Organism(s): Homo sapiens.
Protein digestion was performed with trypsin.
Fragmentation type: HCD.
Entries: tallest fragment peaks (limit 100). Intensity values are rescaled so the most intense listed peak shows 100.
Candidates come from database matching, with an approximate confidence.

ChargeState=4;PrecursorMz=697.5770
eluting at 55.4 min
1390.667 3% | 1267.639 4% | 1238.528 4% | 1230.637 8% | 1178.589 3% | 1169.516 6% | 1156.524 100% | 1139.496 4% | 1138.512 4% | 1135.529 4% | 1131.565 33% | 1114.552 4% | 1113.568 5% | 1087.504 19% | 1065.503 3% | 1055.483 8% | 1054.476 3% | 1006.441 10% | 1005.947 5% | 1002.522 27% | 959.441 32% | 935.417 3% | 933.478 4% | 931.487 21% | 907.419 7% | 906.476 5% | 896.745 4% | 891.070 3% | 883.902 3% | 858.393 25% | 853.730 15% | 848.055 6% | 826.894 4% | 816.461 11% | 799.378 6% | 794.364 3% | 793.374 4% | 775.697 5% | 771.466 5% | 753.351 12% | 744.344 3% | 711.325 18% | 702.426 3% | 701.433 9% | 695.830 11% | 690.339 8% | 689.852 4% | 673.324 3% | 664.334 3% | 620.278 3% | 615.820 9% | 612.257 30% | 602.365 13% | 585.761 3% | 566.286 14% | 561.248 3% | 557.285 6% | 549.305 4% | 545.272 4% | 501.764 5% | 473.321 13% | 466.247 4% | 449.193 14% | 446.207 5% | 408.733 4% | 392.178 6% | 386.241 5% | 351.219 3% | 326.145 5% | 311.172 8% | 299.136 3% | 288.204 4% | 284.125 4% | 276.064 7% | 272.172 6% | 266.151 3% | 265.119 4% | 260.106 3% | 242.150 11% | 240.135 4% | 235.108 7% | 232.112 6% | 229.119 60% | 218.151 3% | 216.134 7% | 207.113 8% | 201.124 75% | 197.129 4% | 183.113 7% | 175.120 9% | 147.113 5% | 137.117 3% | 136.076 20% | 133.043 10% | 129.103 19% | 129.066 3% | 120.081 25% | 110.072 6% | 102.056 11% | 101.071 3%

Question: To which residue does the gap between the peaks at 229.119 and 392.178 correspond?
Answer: Delta = 163.059; match: tyrosine (Y) (residue mass 163.063).

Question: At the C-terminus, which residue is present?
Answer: Arginine (R).

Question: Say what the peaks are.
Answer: 175.120 -> y1, 288.204 -> y2, 473.321 -> y4, 602.365 -> y5, 701.433 -> y6, 351.219 -> y6(2+), 816.461 -> y7, 408.733 -> y7(2+), 931.487 -> y8, 466.247 -> y8(2+), 1002.522 -> y9, 501.764 -> y9(2+), 1131.565 -> y10, 566.286 -> y10(2+), 1230.637 -> y11, 615.820 -> y11(2+), 1390.667 -> y12, 695.830 -> y12(2+), 753.351 -> y13(2+), 826.894 -> y14(2+), 883.902 -> y15(2+), 1005.947 -> y17(2+), 1055.483 -> y18(2+), 775.697 -> y20(3+), 799.378 -> y21(3+), 853.730 -> y22(3+), 896.745 -> y23(3+), 229.119 -> b2, 392.178 -> b3, 1135.529 -> b10, 1113.568 -> y10-18, 557.285 -> y10-18(2+), 744.344 -> y13-18(2+), 201.124 -> a2, 207.113 -> int YA-28, 216.134 -> int SK, 232.112 -> int C(cam)V-28, 235.108 -> int YA, 260.106 -> int C(cam)V, 276.064 -> int DC(cam), 386.241 -> int ASKV, 102.056 -> immonium E, 120.081 -> immonium F, 133.043 -> immonium C(cam), 136.076 -> immonium Y, 1006.441 -> y17(2+) M+1

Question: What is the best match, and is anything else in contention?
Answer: VEYASKVDENFDC(cam)VEADDVEGKIR
ID confidence: 99%